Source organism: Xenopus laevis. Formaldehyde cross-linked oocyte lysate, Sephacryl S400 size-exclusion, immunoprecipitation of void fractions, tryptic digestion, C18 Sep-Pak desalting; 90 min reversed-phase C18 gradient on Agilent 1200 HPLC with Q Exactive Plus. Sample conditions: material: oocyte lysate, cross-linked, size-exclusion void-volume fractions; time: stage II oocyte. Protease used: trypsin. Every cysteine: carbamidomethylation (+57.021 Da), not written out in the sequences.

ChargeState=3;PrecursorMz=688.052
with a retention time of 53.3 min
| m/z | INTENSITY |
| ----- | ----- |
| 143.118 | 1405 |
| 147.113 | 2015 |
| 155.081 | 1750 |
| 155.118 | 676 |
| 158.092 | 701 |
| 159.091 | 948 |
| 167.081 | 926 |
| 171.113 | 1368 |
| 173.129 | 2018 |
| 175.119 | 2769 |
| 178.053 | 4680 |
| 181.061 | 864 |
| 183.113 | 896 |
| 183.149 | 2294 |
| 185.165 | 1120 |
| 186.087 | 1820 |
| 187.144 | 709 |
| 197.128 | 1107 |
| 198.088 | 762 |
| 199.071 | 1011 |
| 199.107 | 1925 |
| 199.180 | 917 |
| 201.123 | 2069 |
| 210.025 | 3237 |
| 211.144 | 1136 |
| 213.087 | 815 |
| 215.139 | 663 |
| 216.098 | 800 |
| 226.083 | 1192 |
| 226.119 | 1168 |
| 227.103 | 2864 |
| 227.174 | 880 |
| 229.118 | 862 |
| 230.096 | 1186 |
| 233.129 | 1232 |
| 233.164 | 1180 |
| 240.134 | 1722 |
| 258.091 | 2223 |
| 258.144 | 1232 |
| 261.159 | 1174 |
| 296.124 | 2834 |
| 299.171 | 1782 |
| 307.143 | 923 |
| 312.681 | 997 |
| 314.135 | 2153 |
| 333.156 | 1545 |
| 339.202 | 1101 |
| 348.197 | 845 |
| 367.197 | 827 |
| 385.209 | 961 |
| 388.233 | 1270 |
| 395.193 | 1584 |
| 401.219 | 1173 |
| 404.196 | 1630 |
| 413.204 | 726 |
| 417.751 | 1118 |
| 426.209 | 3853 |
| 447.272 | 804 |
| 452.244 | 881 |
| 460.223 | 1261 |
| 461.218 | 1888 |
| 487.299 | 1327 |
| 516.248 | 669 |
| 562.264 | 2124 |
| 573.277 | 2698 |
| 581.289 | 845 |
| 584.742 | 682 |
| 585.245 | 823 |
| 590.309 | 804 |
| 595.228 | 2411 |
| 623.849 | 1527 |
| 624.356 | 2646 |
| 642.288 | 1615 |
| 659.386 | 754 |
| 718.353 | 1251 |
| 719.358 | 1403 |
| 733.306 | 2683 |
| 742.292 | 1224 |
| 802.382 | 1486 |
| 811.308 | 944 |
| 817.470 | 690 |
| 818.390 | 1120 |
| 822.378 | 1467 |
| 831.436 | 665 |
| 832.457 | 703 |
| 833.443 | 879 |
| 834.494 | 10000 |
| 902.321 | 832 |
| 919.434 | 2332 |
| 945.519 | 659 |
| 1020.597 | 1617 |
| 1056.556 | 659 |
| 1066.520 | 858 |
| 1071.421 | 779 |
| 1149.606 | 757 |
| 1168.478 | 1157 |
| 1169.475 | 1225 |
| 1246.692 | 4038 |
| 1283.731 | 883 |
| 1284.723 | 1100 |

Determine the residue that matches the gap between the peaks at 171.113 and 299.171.
Taking the difference yields 128.058, in agreement with glutamine (Q), residue mass 128.059.

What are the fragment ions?
143.118 a2, 158.092 y1-NH3, 171.113 b2, 175.119 y1, 240.134 internal-LSG-H2O, 258.144 internal-LSG, 296.124 internal-PES-H2O, 299.171 b3, 312.681 y5++, 314.135 internal-PES, 333.156 internal-GQF, 388.233 y3, 413.204 internal-PESV, 417.751 y7++, 447.272 internal-VPIH, 487.299 y4, 623.849 y11++, 624.356 y5, 817.470 y7-NH3, 834.494 y7, 1020.597 y9, 1246.692 y11

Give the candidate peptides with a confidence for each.
IGQFLSGIPESVPIHVVNR
ID confidence: 99%

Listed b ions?
b2 and b3.

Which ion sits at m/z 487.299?
The ion observed at m/z 487.299 is y4. It represents the last 4 residues (VVNR), charge 1+.

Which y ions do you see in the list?
y1, y3, y4, y5, y7, y9 and y11.

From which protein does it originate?
3-ketoacyl-CoA thiolase, peroxisomal (acaa1.L, Q7SYR2), residues 98 to 116 (shared; other genes: 1).